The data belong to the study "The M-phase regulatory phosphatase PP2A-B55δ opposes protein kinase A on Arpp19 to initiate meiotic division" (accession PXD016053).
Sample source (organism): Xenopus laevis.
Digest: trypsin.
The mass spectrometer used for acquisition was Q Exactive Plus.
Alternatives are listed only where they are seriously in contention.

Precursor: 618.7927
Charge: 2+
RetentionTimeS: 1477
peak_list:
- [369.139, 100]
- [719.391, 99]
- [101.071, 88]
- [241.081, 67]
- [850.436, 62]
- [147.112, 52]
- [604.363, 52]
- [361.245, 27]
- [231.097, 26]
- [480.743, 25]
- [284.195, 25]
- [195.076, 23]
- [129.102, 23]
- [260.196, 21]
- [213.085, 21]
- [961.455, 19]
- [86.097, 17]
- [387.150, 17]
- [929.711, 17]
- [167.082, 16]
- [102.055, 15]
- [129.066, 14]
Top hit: EEQMDGSVTLK
Reliability: 99%
Runners-up: none close
Cleavages seen: 6 of 10 | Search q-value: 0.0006 | From protein: DNA damage-binding protein 1 (ddb1, Q6P6Z0) | Measured neutral mass: 1235.571 Da | Order not shown by the fragments: E1-Q3, G6-V8
Peak assignments: 147.112 y(1), 260.196 y(2), 361.245 y(3), 604.363 y(6), 719.391 y(7), 850.436 y(8), 387.150 b(3), 129.102 y(1)-H2O, 961.455 y(9)-NH3, 480.743 y(9)-H2O++, 241.081 b(2)-H2O, 369.139 b(3)-H2O, 102.055 a(1), 231.097 a(2), 86.097 immonium L/I, 101.071 immonium Q